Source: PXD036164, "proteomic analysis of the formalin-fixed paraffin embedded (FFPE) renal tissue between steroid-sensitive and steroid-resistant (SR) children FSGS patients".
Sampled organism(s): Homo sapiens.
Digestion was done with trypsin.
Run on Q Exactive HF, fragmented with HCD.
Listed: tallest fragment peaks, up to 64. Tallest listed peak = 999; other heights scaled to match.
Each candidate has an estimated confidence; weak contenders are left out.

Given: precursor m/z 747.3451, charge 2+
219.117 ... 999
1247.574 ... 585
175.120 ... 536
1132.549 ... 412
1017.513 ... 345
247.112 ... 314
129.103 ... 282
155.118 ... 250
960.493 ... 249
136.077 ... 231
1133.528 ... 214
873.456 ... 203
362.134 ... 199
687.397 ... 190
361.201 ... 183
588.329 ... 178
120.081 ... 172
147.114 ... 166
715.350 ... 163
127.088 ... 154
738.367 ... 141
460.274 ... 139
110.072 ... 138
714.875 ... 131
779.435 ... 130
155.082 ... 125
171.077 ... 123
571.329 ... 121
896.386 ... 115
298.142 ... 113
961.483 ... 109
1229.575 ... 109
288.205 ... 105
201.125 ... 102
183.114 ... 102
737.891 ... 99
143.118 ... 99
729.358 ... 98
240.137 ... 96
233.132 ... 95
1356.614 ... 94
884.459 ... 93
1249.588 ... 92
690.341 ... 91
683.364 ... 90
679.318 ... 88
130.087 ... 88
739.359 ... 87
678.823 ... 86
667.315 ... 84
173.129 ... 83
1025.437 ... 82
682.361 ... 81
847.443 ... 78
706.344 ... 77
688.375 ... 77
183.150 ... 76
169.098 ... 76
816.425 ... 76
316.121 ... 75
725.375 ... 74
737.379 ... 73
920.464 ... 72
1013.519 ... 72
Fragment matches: y1 +R at 175.120 | y2 +W at 361.201 | y3 +V at 460.274 | y4 +Q at 588.329 | y5 +V at 687.397 | y6 +E at 816.425 | y7 +G at 873.456 | y8 +S at 960.493 | y9 +G at 1017.513 | y10 +D at 1132.549 | y11 +D at 1247.574 | b2 +M[+15.9949]V at 247.112 | b3 +D at 362.134 | y11-H2O at 1229.575 | b2-CH4SO at 183.114 | b3-CH4SO at 298.142 | a2 at 219.117
Hits:
#1 M[+15.9949]VDDGSGEVQVWR | 0.99
Elemental formula: C62H96N18O23S | Calculated monoisotopic mass: 1492.6616 Da | Error: +9.4 ppm | Share of listed intensity explained: 48% | Protein match: Villin-1 (VIL1, P09327) | Location: 392-404 | Organism: Homo sapiens | Measured neutral mass: 1492.676 Da